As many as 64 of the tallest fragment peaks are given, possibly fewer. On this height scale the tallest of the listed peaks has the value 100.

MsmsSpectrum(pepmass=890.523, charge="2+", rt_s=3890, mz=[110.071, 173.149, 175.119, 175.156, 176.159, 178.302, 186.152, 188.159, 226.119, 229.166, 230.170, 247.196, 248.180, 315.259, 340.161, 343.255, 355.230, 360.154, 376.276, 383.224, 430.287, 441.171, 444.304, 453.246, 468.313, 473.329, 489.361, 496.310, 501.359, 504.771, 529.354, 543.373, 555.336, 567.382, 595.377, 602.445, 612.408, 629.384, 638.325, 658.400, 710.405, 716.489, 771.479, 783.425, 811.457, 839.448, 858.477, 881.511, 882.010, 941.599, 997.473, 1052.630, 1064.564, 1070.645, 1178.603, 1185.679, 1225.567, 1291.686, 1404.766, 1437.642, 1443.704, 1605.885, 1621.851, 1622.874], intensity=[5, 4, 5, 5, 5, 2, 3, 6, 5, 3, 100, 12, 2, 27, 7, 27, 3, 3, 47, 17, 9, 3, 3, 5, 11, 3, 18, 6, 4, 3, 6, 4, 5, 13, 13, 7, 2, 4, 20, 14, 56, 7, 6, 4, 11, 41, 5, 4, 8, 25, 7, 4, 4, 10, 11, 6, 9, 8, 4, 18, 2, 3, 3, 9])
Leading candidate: [TMT6plex]-H[Oxidation]LVDEPQNLIK[TMT6plex] - 90%
Modified residues: a TMT 6/10/11-plex tag on the N-terminus, oxidation on H1 and a TMT 6/10/11-plex tag on K11; Theoretical neutral mass: 1779.0296 Da; Share of listed intensity explained: 64%; Cleavages seen: 9 of 10; Protein match: Albumin (ALB, P02769); Position in protein: 402-412; Order not fixed by the main ion series: P6-Q7
Annotation:
| m/z | ion |
|---|---|
| 376.276 | y1 +K[TMT6plex] |
| 489.361 | y2 +I |
| 602.445 | y3 +L |
| 716.489 | y4 +N |
| 941.599 | y6 +PQ |
| 1070.645 | y7 +E |
| 1185.679 | y8 +D |
| 383.224 | b1 +[TMT6plex]-H[Oxidation] |
| 496.310 | b2 +L |
| 595.377 | b3 +V |
| 710.405 | b4 +D |
| 839.448 | b5 +E |
| 1064.564 | b7 +PQ |
| 1178.603 | b8 +N |
| 1291.686 | b9 +L |
| 1404.766 | b10 +I |
| 1052.630 | y7-H2O |
| 355.230 | a1 |
| 468.313 | a2 |
| 567.382 | a3 |
| 811.457 | a5 |
| 881.511 | precursor-H2O++ |
| 882.010 | precursor-NH3++ |
| 226.119 | int(PQ) |
| 340.161 | int(PQN) |
| 453.246 | int(PQNL) |
| 110.071 | immonium H |
| 230.170 | whole tag |

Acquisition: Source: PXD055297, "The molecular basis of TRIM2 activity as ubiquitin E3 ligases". Species in the dataset: Homo sapiens and Mus musculus. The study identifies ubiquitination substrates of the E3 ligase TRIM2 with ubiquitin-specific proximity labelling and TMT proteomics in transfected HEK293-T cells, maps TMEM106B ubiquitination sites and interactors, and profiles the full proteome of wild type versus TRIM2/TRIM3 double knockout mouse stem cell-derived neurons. Conditions of this sample: method: TMT isobaric labelling, high pH reversed-phase fractionation, nanoLC-MS/MS DDA; fraction: fraction 11. Enzyme: trypsin. Fragmentation type: HCD.